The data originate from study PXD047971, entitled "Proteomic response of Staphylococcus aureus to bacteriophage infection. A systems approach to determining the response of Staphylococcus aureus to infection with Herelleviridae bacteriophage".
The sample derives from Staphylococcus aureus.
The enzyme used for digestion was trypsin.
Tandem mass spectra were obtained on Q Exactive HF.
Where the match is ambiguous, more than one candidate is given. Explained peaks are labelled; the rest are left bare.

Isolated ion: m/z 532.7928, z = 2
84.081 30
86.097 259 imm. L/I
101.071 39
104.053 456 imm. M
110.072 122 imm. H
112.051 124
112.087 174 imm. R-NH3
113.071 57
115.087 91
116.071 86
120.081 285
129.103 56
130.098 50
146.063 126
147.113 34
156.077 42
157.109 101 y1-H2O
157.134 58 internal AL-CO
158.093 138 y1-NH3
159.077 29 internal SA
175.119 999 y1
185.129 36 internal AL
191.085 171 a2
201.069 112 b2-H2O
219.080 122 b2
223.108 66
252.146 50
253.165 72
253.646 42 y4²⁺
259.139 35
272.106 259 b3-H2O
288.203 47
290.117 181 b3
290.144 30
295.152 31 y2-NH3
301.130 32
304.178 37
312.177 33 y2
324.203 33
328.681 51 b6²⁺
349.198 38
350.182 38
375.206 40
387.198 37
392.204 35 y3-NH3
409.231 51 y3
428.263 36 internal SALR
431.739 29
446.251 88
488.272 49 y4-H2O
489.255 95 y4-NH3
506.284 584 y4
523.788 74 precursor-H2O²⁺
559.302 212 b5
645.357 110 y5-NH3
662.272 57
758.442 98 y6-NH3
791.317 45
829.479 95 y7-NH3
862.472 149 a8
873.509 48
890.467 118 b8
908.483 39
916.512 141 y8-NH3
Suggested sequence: MSALRPPHR
Certainty: near certain, 99%
Modified residues: none
Formula: C45H77N17O11S
Theoretical neutral mass: 1063.5709 Da
Bonds covered: 6 of 8
Source protein: DEAD-box ATP-dependent RNA helicase CshA (cshA, Q99SH6)
Location: 363-371